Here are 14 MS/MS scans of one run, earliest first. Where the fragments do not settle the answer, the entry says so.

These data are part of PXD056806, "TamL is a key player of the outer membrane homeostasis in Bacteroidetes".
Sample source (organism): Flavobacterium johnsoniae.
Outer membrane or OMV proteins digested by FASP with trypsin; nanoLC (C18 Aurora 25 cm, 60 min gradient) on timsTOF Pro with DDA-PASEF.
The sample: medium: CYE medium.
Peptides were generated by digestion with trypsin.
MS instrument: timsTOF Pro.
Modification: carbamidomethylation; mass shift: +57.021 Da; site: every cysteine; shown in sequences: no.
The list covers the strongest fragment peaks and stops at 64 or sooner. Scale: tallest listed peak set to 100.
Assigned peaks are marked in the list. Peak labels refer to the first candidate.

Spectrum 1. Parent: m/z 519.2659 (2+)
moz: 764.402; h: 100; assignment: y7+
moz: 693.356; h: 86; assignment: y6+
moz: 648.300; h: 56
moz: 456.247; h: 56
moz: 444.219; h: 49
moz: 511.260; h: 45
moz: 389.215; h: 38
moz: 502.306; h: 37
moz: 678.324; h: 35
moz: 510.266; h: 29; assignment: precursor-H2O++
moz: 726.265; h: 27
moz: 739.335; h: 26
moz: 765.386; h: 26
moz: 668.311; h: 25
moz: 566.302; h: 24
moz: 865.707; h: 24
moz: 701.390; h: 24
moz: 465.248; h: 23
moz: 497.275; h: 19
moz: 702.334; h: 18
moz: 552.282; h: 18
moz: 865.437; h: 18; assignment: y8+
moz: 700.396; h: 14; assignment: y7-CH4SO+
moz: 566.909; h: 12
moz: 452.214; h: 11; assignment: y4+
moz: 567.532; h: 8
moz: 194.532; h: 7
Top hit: ATTAQISM[Oxidation]AK - 0.90
Precursor error: -4.9 ppm | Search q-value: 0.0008 | Residues the ladder does not order: A1-T2, Q5-I6, S7-K10

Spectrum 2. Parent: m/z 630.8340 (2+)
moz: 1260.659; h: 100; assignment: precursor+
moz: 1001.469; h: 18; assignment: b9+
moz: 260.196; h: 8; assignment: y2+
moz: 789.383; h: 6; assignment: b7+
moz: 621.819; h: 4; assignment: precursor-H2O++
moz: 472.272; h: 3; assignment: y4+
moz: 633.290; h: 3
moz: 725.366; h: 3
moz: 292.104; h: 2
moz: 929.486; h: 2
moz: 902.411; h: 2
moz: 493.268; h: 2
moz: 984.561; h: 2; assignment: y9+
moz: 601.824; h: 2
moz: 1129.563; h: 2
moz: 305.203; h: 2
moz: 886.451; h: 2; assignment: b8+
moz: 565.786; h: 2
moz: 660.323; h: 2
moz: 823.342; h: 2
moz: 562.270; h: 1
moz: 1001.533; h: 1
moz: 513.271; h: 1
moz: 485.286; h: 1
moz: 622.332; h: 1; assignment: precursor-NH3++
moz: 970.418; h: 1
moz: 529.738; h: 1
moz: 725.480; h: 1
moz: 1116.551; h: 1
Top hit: FEAGRVEPDIK - 0.90
Precursor error: +1.9 ppm | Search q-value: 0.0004 | Residues the ladder does not order: F1-E2, A3-E7, I10-K11

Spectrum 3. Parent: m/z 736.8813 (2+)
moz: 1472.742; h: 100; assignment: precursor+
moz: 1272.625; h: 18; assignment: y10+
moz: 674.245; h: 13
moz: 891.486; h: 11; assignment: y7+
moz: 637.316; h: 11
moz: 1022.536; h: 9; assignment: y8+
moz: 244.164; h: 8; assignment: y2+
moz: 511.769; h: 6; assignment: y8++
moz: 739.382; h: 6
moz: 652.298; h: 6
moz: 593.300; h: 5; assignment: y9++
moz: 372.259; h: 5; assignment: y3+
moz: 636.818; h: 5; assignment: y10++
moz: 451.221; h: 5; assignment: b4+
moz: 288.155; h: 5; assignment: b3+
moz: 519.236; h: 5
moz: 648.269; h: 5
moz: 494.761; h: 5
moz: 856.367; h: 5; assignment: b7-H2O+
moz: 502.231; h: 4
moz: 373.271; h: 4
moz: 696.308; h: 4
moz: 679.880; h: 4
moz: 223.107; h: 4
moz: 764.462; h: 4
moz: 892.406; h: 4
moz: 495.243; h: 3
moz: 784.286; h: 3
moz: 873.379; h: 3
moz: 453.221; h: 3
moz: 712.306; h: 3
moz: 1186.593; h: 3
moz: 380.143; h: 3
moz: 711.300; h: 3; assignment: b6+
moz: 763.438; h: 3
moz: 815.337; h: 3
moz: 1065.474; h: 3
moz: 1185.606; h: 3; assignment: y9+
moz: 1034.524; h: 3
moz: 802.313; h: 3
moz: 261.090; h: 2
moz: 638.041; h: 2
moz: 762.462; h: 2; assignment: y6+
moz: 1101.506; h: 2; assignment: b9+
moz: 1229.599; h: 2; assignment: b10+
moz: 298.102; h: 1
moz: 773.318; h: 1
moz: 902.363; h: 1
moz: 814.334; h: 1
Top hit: TVSYMEYQVKPK - 0.99
Precursor error: +6.7 ppm | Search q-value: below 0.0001 | Residues the ladder does not order: T1-V2, Y7-V9, P11-K12

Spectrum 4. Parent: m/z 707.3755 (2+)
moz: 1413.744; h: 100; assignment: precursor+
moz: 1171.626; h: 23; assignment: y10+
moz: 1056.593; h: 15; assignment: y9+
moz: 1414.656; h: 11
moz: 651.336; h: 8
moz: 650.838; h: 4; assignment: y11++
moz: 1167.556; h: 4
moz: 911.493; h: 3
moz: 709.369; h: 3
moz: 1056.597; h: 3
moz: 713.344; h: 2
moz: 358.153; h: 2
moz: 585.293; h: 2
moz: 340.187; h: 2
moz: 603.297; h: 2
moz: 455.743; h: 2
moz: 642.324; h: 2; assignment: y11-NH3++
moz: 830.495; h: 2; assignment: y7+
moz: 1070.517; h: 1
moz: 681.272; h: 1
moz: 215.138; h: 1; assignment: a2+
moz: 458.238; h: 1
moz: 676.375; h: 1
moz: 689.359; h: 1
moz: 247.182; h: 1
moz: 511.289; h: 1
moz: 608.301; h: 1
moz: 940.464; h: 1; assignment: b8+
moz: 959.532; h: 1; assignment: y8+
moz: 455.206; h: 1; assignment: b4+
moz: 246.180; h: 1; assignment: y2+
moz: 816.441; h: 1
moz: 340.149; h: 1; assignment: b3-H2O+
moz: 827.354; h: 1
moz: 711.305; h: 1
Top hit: IEDPEKEVEVVK - 0.98
Precursor error: -2.4 ppm | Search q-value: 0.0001 | Residues the ladder does not order: K6-V8, E9-V10, V11-K12

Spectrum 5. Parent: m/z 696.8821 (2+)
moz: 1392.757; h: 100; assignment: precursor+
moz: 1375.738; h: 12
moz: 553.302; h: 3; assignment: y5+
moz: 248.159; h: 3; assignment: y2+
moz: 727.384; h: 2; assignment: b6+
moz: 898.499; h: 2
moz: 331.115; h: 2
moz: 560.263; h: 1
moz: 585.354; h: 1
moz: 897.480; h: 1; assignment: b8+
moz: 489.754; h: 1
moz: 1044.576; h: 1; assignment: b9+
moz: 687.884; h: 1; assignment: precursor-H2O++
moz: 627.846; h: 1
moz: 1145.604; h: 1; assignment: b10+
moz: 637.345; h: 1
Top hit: QRTNINLGFTTK - 0.90
Precursor error: -1.8 ppm | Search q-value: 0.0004 | Residues the ladder does not order: Q1-N6, T11-K12

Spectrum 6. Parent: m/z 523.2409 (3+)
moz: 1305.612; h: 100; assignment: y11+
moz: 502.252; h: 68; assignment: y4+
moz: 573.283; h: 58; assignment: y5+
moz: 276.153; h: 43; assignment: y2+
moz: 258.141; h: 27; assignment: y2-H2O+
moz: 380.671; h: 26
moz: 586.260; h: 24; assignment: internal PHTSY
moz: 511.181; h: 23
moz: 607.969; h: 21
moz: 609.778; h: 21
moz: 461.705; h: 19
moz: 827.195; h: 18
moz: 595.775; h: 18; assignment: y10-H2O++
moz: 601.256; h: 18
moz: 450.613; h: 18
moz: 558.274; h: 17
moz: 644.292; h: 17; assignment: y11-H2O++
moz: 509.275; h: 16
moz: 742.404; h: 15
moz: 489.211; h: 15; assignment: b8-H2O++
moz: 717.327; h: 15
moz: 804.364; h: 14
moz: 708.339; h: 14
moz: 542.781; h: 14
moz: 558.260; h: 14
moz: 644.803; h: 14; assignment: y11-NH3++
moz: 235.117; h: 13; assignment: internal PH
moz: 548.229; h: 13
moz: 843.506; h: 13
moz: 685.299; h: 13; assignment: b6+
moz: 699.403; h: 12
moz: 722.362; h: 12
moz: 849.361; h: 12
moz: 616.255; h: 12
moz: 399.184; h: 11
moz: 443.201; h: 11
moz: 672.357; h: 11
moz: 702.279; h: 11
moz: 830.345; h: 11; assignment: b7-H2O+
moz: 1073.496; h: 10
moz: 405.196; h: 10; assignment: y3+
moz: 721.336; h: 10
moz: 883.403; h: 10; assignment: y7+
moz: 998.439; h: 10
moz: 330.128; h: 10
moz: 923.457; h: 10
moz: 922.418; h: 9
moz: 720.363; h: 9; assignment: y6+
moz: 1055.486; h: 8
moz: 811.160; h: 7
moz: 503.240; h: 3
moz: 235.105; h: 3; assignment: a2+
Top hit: FDPHTSYFAPEEK - 0.99
Precursor error: +1.1 ppm | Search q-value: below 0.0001 | Residues the ladder does not order: F1-D2, P3-S6, E12-K13

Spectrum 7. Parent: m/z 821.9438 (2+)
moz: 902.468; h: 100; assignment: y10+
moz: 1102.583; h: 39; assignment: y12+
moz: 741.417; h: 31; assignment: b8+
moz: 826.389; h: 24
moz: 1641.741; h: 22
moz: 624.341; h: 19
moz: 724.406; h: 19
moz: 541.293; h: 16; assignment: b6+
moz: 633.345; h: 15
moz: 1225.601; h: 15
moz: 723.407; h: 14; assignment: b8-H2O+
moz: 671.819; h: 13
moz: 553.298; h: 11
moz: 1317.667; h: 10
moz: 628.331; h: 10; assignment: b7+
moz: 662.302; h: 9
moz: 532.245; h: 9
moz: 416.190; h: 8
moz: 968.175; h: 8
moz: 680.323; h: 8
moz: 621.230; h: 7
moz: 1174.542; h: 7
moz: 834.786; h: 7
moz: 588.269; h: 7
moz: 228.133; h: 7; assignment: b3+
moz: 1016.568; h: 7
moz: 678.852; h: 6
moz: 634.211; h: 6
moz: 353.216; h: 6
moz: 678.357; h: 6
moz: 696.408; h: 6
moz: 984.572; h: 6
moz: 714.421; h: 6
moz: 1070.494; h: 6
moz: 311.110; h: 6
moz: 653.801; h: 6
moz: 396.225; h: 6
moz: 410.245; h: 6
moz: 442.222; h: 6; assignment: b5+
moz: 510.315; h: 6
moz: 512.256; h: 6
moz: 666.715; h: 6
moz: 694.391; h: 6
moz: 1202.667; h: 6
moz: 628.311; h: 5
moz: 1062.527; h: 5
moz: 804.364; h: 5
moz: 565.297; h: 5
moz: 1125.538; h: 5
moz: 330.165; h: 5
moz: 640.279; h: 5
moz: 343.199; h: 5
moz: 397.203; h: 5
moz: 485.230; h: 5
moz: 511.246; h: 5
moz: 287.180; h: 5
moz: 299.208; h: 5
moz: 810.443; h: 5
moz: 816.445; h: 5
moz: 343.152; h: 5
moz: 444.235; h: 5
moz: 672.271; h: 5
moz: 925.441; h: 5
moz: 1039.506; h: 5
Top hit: VAGVDVSIPATGVGGSTR - 0.90
Precursor error: +2.7 ppm | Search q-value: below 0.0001 | Residues the ladder does not order: V1-G3, V4-D5, P9-R18

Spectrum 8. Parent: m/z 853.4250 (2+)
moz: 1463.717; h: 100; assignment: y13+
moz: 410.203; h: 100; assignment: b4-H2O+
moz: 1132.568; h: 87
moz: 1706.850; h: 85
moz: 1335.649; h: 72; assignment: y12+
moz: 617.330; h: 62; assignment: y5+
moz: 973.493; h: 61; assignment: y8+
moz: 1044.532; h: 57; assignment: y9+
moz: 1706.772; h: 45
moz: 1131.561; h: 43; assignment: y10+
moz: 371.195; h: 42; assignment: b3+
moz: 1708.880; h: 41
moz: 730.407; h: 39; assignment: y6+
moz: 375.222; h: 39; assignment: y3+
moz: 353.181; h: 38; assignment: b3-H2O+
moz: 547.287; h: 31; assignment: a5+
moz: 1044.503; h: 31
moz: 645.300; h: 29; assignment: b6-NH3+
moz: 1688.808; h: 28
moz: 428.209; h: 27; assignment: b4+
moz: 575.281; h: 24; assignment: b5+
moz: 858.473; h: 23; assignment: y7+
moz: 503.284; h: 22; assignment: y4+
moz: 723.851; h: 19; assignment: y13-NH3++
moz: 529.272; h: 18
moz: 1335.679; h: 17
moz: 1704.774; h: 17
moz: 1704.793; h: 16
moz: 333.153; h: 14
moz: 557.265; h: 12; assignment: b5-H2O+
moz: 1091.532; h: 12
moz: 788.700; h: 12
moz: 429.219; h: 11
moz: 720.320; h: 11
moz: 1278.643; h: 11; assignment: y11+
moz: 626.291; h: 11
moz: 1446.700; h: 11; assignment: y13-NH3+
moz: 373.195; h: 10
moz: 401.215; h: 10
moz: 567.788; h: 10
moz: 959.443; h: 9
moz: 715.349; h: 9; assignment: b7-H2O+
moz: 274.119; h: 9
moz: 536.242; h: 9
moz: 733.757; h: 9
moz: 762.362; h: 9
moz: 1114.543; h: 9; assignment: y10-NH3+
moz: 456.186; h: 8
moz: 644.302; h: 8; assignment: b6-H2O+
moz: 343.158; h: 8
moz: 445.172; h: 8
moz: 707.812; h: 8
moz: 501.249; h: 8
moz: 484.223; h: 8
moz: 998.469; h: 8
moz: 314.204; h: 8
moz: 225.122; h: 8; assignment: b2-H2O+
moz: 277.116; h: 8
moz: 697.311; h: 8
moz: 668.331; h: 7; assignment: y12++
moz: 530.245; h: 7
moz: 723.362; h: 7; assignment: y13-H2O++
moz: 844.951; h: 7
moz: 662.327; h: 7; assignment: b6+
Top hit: EIQGFSADQINQLDK - 0.99
Precursor error: +2.1 ppm | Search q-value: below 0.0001 | Residues the ladder does not order: E1-I2, L13-K15

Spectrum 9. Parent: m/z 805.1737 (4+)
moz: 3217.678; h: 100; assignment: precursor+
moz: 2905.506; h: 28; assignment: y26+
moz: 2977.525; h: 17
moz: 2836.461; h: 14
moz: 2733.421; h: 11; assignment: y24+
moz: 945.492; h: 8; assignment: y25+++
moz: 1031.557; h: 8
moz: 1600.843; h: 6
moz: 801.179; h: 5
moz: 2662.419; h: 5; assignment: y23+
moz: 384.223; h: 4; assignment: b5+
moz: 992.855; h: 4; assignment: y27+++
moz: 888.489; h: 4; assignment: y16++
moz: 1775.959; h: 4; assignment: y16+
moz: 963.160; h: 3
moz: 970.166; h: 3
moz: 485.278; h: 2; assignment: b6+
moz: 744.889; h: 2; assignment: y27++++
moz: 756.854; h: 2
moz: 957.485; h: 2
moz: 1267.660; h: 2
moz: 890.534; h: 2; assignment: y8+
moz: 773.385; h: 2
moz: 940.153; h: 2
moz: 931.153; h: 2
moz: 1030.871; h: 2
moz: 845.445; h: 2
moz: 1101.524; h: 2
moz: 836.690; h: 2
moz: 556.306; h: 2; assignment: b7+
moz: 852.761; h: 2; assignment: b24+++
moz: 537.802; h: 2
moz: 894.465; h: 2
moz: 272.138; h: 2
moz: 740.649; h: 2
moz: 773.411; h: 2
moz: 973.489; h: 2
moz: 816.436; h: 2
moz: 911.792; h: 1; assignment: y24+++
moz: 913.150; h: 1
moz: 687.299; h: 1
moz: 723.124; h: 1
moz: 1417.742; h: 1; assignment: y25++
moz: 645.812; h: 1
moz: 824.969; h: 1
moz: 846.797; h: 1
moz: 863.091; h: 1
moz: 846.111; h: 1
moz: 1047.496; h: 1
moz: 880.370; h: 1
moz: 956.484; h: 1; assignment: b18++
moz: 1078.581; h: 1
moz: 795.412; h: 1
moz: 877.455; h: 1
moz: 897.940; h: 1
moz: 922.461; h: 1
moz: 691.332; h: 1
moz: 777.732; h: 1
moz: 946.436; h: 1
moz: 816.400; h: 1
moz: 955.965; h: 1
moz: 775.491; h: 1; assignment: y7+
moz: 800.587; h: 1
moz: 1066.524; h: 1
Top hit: AGLAATAESYKQHNQDLINSSKDLTVLTTK - 0.90
Precursor error: +0.9 ppm | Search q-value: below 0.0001 | Residues the ladder does not order: A1-L3, E8-N14, Q15-I18, N19-K22, T25-K30

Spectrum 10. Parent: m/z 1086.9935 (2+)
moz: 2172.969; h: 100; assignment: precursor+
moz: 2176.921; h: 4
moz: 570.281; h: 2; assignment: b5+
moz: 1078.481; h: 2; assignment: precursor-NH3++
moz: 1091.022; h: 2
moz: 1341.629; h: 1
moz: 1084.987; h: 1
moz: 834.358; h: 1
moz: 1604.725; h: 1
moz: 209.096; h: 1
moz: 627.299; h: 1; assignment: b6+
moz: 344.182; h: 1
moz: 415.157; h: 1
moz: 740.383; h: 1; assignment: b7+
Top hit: TPEEIGINDGQWYSSAYDK - 0.60

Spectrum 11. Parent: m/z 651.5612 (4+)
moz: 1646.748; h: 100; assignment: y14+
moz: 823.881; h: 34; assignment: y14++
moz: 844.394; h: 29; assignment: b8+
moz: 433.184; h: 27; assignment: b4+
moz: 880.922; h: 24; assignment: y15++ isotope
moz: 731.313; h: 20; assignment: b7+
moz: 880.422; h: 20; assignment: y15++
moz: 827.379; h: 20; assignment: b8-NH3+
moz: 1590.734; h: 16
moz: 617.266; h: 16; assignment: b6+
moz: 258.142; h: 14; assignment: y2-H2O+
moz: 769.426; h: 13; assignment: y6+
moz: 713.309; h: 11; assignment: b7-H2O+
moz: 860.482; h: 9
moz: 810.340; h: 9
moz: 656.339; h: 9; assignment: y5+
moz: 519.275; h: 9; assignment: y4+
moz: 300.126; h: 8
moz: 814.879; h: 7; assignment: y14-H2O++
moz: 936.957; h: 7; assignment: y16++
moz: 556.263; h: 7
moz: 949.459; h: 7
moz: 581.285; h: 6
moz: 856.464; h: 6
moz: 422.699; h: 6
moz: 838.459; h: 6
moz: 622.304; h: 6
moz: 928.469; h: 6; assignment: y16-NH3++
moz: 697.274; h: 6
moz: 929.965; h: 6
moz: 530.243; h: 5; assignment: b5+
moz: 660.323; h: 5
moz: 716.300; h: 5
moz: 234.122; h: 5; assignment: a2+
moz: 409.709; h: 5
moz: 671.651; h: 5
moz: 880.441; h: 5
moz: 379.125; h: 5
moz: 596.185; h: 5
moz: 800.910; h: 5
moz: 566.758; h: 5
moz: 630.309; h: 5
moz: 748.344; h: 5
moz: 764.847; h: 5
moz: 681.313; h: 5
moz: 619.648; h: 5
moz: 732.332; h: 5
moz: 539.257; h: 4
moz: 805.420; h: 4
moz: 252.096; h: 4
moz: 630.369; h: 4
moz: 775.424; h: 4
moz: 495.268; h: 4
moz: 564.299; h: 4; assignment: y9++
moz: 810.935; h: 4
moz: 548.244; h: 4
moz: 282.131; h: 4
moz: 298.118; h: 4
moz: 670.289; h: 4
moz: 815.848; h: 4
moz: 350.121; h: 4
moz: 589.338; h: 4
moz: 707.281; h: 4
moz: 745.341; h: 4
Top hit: NFGNPSNIIGTDDMMLNLHKDEK - 0.90
Precursor error: +0.0 ppm | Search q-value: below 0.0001 | Residues the ladder does not order: N1-N4, G10-M14, M15-N17, K20-K23

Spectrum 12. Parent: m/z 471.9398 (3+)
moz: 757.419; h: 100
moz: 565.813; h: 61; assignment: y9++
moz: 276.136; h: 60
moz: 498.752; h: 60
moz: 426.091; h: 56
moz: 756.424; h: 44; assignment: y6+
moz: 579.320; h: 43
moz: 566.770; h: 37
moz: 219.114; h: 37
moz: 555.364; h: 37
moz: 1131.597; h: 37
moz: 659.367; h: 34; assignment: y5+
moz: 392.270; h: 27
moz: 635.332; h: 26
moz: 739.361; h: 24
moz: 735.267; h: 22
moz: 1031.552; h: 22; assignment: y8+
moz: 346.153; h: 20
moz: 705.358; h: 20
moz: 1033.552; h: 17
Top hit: VLAVFQPHLFSR - 0.90
Precursor error: +3.3 ppm | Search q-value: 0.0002 | Residues the ladder does not order: V1-A3, F5-Q6, H8-R12

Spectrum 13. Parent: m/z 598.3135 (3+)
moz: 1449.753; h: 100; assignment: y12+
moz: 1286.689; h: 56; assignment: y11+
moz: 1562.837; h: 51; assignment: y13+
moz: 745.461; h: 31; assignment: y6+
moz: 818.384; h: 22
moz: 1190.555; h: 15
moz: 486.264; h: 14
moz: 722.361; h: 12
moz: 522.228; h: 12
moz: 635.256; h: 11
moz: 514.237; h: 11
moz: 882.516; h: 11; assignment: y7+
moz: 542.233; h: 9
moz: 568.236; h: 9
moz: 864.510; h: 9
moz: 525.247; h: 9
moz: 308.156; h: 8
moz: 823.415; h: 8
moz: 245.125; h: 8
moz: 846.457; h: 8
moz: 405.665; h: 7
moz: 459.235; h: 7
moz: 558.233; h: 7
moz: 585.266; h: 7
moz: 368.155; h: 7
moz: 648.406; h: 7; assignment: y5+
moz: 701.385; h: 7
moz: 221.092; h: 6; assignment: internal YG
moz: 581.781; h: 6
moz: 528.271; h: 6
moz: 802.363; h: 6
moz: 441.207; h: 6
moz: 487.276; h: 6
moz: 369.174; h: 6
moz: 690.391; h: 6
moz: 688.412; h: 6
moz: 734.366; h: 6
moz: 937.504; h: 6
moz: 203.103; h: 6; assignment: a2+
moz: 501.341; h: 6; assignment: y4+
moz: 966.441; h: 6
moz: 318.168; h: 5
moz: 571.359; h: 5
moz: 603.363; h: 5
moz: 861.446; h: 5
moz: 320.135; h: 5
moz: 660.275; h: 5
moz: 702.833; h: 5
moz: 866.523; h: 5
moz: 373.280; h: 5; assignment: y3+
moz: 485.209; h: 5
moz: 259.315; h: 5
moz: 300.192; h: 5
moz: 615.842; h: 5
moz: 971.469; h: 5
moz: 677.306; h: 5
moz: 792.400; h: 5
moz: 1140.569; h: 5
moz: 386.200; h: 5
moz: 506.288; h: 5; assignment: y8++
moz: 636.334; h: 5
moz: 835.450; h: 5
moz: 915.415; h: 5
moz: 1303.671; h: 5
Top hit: TEIYGFAEHPFQLIK - 0.99
Precursor error: -0.5 ppm | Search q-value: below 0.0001 | Residues the ladder does not order: T1-E2, G5-A7, L13-K15

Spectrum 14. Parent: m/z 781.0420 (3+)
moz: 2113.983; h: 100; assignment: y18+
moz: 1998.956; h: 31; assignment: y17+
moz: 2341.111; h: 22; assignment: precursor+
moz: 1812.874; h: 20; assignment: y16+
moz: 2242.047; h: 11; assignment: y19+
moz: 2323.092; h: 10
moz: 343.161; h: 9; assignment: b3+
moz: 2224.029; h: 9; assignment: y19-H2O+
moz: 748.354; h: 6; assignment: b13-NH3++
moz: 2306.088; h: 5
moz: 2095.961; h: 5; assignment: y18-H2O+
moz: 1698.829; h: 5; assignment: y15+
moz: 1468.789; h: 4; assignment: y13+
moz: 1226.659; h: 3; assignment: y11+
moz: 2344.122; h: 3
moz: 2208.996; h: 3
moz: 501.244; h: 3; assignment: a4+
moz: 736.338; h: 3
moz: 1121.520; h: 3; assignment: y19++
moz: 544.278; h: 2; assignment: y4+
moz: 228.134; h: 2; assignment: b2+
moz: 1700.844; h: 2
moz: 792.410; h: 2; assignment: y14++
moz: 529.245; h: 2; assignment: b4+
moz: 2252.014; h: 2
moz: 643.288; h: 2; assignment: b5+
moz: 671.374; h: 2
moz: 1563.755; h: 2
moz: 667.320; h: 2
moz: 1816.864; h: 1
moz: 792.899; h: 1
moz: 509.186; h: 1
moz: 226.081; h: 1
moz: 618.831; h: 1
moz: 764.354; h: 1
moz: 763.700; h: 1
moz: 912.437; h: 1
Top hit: VQDWNDDEIGAIRDAVSFYK - 0.90
Precursor error: +0.8 ppm | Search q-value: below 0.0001 | Residues the ladder does not order: E8-I9, G10-V16, S17-K20